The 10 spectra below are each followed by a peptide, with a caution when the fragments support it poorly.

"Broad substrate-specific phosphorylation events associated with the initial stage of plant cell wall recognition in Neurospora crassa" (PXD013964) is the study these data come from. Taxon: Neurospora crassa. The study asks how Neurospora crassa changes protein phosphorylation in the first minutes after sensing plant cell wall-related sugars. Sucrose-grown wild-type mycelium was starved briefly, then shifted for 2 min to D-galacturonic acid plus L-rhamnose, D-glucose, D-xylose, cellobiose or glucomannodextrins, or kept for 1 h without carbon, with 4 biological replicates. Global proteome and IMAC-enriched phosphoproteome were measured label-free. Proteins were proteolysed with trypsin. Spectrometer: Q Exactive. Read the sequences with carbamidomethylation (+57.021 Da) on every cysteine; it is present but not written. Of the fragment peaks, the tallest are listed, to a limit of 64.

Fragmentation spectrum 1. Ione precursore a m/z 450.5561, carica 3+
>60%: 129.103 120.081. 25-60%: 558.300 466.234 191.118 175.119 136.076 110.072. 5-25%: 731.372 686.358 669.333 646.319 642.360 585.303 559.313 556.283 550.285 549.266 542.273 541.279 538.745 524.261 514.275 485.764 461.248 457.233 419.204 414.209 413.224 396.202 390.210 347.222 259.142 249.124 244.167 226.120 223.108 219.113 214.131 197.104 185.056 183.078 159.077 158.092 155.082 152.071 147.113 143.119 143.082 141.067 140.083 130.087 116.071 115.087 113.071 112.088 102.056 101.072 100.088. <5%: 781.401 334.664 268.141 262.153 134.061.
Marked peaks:
102.056 immonium E
112.088 immonium R-NH3
120.081 immonium F
158.092 y1-NH3
175.119 y1
259.142 y4^2
419.204 b3
457.233 y7-H2O^2
466.234 y7^2
538.745 b8^2
646.319 y5
Putative peptide: RFDEREENVR [99%]
Elemental formula: C55H88N20O20; Share of listed intensity explained: 31%; Observed mass: 1348.646 Da; Residues the ladder does not order: R1-D3, E4-R5, E7-N8

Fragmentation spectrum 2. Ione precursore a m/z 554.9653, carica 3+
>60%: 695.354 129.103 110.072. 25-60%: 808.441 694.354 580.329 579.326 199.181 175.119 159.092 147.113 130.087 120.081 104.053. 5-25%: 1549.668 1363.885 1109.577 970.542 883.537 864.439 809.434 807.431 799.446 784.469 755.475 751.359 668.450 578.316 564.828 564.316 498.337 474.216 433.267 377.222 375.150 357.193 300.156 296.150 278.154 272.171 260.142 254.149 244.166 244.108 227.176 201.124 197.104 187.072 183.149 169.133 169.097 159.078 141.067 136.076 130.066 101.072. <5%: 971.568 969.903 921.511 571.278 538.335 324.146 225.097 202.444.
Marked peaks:
104.053 immonium M
110.072 immonium H
129.103 y1-H2O
130.087 y1-NH3
136.076 immonium Y
147.113 y1
159.092 immonium W
169.097 b2-NH3
260.142 y2-H2O
278.154 y2
357.193 int. IGW
375.150 int. GWM
377.222 y3
474.216 int. GWMV
578.316 b10^2
694.354 y5
751.359 y6
799.446 b7
864.439 y7
Putative peptide: KGLLYSHIGWMVMK [99%]
Elemental formula: C78H123N19O17S2; Share of listed intensity explained: 45%; Observed mass: 1661.874 Da; Residues the ladder does not order: K1-H7

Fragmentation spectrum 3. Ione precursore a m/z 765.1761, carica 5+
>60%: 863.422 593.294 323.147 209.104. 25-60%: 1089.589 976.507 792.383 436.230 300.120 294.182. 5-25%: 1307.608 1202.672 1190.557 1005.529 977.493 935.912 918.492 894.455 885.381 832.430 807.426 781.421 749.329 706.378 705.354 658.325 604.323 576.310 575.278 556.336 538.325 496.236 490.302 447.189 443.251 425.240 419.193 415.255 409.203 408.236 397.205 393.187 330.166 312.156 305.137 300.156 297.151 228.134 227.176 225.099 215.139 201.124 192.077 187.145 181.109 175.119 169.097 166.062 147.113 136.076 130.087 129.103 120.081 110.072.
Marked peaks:
110.072 immonium H
120.081 immonium F
129.103 y1-H2O
130.087 y1-NH3
136.076 immonium Y
147.113 y1
169.097 int. PA
181.109 a2
187.145 int. LT-CO
201.124 int. IS
209.104 b2
215.139 int. LT
228.134 int. NI
294.182 y2
297.151 y5^2
300.120 int. PSD
300.156 int. ALD
305.137 b3-H2O
312.156 int. DLT-H2O
323.147 b3
330.166 int. DLT
408.236 a4
415.255 int. ISTL
436.230 b4
443.251 int. LDLT
447.189 int. PSDF
496.236 y4
575.278 y5-H2O
593.294 y5
604.323 b6
706.378 y6
807.426 y7
832.430 b8
863.422 b16-NH3^2
894.455 y8
Putative peptide: AHNIPALDLTTGQCHITSQNHGYAVDISTLPSDFK [90%]
Elemental formula: C166H257N47O55S; Share of listed intensity explained: 70%; Observed mass: 3820.844 Da; Residues the ladder does not order: A1-H2, P5-A6, L7-D8, L9-I27, S32-D33

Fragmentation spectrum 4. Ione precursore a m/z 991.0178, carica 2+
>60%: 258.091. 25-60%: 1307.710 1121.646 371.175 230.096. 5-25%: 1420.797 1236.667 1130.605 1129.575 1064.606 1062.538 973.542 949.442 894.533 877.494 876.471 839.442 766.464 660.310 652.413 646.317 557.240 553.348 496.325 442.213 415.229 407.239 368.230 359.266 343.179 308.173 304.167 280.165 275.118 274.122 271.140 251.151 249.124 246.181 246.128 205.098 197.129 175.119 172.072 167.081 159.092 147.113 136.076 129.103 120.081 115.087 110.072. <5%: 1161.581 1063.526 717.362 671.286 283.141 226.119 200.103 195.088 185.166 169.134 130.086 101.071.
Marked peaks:
101.071 immonium Q
110.072 immonium H
120.081 immonium F
129.103 y1-H2O
130.086 y1-NH3
147.113 y1
205.098 b2
246.181 y2
271.140 int. NVG
304.167 b3
308.173 int. GHI
359.266 y3
371.175 int. PCI
407.239 int. VGHI
442.213 int. PCIA
496.325 y4
553.348 y5
557.240 int. PCIAD
652.413 y6
766.464 y7
839.442 y16^2
877.494 y8-NH3
1121.646 y11
1236.667 y12
1307.710 y13
1420.797 y14
Putative peptide: FGVPCIADGGIQNVGHIVK [99%]
Elemental formula: C88H141N25O25S; Share of listed intensity explained: 47%; Observed mass: 1980.021 Da; Residues the ladder does not order: F1-G2, P4-C5, G9-Q12

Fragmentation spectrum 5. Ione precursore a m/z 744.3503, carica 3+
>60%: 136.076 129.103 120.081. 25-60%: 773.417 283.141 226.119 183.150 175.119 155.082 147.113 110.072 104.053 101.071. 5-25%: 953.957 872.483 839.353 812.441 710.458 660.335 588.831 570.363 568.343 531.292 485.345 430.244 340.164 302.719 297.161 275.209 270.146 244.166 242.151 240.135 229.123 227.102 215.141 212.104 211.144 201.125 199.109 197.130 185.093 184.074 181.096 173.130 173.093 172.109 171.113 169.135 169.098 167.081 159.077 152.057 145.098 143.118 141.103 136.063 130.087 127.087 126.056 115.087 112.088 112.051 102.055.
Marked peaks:
101.071 immonium Q
102.055 immonium E
112.088 immonium R-NH3
120.081 immonium F
136.076 immonium Y
175.119 y1
212.104 int. GPG
283.141 int. PGQ
340.164 int. GPGQ
430.244 y4
531.292 y5
660.335 y6
773.417 y7
872.483 y8
Putative peptide: RGTFDSLY[Phospho]GPGQVIETGPTR [45%]; RGTFDS[Phospho]LYGPGQVIETGPTR [30%]; RGT[Phospho]FDSLYGPGQVIETGPTR [10%]
The doubt is over which residue is modified.
Observed mass: 2230.029 Da

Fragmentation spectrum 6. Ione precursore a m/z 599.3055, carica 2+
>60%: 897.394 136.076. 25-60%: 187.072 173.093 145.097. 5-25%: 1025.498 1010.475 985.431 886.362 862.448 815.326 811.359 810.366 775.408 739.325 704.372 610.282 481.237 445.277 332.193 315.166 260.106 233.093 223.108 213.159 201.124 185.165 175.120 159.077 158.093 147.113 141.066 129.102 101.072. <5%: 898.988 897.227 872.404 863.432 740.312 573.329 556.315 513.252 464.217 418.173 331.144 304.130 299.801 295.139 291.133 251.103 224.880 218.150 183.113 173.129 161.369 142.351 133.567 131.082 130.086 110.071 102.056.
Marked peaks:
101.072 immonium Q
129.102 y1-H2O
130.086 y1-NH3
131.082 int. SA-CO
136.076 immonium Y
141.066 int. SA-H2O
145.097 a2
147.113 y1
159.077 int. SA
173.093 b2
201.124 y2-NH3
218.150 y2
223.108 int. YS-CO
233.093 int. YS-H2O
251.103 int. YS
260.106 int. MQ
315.166 y3-NH3
331.144 int. AMQ
332.193 y3
418.173 int. SAMQ
445.277 y4
513.252 y9^2
556.315 y5-NH3
573.329 y5
704.372 y6
775.408 y7
862.448 y8
1025.498 y9
Putative peptide: TAYSAMQLNAK [90%]
Elemental formula: C51H84N14O17S; Share of listed intensity explained: 55%; Observed mass: 1196.596 Da; Residues the ladder does not order: T1-A2

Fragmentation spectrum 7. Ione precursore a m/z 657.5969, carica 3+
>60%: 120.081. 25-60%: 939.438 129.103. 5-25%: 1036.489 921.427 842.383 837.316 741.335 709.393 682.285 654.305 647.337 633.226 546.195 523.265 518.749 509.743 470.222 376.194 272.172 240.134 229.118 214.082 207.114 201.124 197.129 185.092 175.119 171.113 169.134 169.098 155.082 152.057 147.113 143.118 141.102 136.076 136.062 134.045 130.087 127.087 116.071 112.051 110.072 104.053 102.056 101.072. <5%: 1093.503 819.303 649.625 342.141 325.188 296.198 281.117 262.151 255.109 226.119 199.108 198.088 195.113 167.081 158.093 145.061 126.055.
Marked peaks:
101.072 immonium Q
104.053 immonium M
120.081 immonium F
127.087 int. GP-CO
145.061 b2
155.082 int. GP
158.093 y1-NH3
171.113 int. PT-CO
175.119 y1
195.113 int. PP
199.108 int. PT
214.082 b3-H3PO4
262.151 y2
342.141 b4-H3PO4
376.194 y3
470.222 y8^2
509.743 y9-H2O^2
518.749 y9^2
523.265 y4
546.195 b6-H3PO4
633.226 b7-H3PO4
654.305 y5
741.335 y6
837.316 b9-H3PO4
842.383 y7
921.427 y8-H2O
939.438 y8
1036.489 y9
1093.503 y10
Putative peptide: SGS[Phospho]QGM[Oxidation]SFGPPTSMFNSR [60%]; SGSQGM[Oxidation]S[Phospho]FGPPTSMFNSR [20%]; S[Phospho]GSQGM[Oxidation]SFGPPTSMFNSR [15%]
The doubt is over which residue is modified.
Observed mass: 1969.769 Da

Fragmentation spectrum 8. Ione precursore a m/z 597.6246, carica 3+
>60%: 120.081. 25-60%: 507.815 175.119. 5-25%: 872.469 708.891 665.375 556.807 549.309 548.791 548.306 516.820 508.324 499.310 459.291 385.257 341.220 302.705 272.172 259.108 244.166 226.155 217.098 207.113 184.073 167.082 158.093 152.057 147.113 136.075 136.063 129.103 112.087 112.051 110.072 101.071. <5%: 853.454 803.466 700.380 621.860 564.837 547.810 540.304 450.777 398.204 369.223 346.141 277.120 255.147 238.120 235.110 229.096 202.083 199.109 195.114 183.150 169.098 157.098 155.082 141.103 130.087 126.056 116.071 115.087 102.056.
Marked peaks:
102.056 a1
112.087 immonium R-NH3
120.081 immonium F
158.093 y1-NH3
175.119 y1
184.073 int. SN-H2O
195.114 int. PP
202.083 int. SN
207.113 int. FS-CO
217.098 int. FS-H2O
235.110 int. FS
259.108 b2-H2O
277.120 b2
346.141 b3-H2O
385.257 y3
459.291 y8-H3PO4^2
507.815 y9-H3PO4^2
556.807 y9^2
564.837 y10-H3PO4^2
621.860 y11-H3PO4^2
665.375 y12-H3PO4^2
708.891 y13-H3PO4^2
Putative peptide: [Acetyl]-SFSSNNPPPRLS[Phospho]PLR [99%]
Elemental formula: C75H120N23O26P; Share of listed intensity explained: 54%; Observed mass: 1789.852 Da; Residues the ladder does not order: S1-F2, S3-N6, P7-S12, P13-L14

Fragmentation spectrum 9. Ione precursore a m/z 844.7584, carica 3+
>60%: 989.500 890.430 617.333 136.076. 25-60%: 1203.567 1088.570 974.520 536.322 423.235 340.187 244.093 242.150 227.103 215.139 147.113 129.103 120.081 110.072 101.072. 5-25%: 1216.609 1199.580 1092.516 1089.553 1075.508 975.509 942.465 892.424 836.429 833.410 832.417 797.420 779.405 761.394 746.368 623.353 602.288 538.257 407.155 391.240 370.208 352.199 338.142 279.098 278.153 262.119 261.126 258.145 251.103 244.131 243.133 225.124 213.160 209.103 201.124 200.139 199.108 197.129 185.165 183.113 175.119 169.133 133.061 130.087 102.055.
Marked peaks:
101.072 immonium Q
102.055 immonium E
110.072 immonium H
129.103 y1-H2O
130.087 y1-NH3
136.076 immonium Y
147.113 y1
183.113 int. LS-H2O
197.129 b2-H2O
199.108 int. EP-CO
201.124 int. LS
209.103 int. HA
215.139 b2
225.124 int. EL-H2O
227.103 int. EP
242.150 int. QL
243.133 int. EL
244.093 int. DQ
244.131 int. VGS
251.103 int. SY
261.126 y2-NH3
278.153 y2
279.098 int. YD
340.187 int. PEL
352.199 b3
370.208 int. QLQ
391.240 y3
407.155 int. YDQ
423.235 b4
536.322 b5
538.257 b10^2
602.288 b11^2
617.333 y5
623.353 b6
779.405 b8-H2O
797.420 b8
833.410 y7
890.430 y8
942.465 b9-H2O
989.500 y9
1075.508 b10
1088.570 y10
1203.567 b11
Putative peptide: LTHALSSSYDQLQVVGSEPELMK [99%]
Elemental formula: C110H178N28O38S; Share of listed intensity explained: 81%; Observed mass: 2531.253 Da; Residues the ladder does not order: L1-T2, Y9-D10, L12-Q13, S17-E18, P19-E20

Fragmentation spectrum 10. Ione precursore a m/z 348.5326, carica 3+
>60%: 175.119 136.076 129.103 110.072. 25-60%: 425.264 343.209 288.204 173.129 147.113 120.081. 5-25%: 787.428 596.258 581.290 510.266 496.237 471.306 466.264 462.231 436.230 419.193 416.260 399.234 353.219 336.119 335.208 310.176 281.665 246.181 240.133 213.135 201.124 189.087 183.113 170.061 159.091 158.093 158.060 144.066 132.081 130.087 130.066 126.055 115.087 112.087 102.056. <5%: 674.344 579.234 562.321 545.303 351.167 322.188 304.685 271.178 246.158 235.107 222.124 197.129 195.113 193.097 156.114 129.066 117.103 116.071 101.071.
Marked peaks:
101.071 a1
102.056 immonium E
112.087 immonium R-NH3
158.093 y1-NH3
175.119 y1
240.133 b2-NH3
271.178 y2-NH3
288.204 y2
353.219 b3-NH3
399.234 y3-NH3
416.260 y3
545.303 y4
674.344 y5
787.428 y6
Putative peptide: QKLEEQLR [99%]
Elemental formula: C44H78N14O15; Share of listed intensity explained: 25%; Observed mass: 1042.576 Da; Residues the ladder does not order: Q1-K2